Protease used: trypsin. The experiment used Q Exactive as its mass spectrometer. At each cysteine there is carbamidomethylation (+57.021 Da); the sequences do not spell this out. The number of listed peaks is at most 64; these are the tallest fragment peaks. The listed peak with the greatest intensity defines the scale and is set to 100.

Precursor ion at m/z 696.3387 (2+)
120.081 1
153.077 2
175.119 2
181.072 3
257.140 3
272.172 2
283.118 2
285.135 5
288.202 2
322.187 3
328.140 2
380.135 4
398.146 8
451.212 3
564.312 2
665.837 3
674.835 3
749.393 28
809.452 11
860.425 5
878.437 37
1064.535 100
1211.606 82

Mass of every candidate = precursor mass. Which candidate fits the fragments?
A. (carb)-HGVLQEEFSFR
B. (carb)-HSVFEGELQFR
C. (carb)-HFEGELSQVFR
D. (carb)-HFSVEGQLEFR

It is D, (carb)-HFSVEGQLEFR.

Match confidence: 90%
Matched peaks: {"immonium F": 120.081, "a1": 153.077, "y1": 175.119, "b1": 181.072, "y2": 322.187, "b2": 328.140, "y4": 564.312, "y6": 749.393, "y7-H2O": 860.425, "y7": 878.437, "y9": 1064.535, "y10": 1211.606}